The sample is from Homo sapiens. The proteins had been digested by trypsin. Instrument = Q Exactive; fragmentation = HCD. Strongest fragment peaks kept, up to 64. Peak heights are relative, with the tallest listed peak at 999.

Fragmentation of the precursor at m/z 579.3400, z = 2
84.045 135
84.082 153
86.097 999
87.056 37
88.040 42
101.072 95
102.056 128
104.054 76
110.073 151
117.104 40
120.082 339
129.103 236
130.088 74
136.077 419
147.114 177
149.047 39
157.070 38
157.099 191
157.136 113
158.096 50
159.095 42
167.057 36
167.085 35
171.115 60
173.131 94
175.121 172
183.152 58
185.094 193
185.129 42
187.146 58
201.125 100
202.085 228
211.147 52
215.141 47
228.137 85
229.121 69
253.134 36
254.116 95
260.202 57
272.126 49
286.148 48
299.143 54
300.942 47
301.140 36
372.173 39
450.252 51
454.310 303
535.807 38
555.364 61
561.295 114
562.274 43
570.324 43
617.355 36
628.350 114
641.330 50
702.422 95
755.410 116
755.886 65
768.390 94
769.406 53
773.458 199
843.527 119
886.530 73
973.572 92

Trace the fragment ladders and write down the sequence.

The 2+ precursor at m/z 579.3400 corresponds to a neutral mass of 1156.665 Da.

Series: y; read from: C-terminus; start: water plus a proton (19.018):
y1 147.114: +128.096 = K
y2 260.202: +113.088 = L/I
y4 454.310: +194.108 = tentatively P + P
y5 555.364: +101.054 = T
y6 702.422: +147.058 = F
y7 773.458: +71.036 = A
y8 886.530: +113.072 = L/I
y9 973.572: +87.042 = S
Last y ion to MH+: 184.10 = a mass that would fit P + S

The b series goes from the N-terminus, and its starting value is a proton (1.007):
b2 185.094: +184.087 = a mass that would fit P + S
b3 272.126: +87.032 = S

Reading, N- to C-terminus: <184.087>SLAFT<194.108>LK (unresolved stretches are given as masses). Leu and Ile weigh the same, so both are written L.

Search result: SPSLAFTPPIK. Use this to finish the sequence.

- SP: calculated 184.085, observed 184.087
- PP: calculated 194.106, observed 194.108
Peptide mass: 1156.649 Da (calculated).

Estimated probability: 99%
Ion assignments: 86.10 [L/I immonium], 120.08 [F immonium], 454.31 [y4], 129.10 [y1-H2O], 773.46 [y7], 185.09 [b2], 157.10 [a2], 147.11 [y1], 84.08 [K-NH3 immonium], 157.14 [int. LA-CO], 201.13 [int. SL], 254.12 [b3-H2O], 702.42 [y6], 173.13 [int. SL-CO], 973.57 [y9], 130.09 [y1-NH3], 886.53 [y8], 555.36 [y5], 183.15 [int. PI-CO], 260.20 [y2], 211.15 [int. PI], 272.13 [b3], 570.32 [precursor-H2O²⁺], 185.13 [int. LA], 535.81 [y10²⁺], 167.09 [b2-H2O]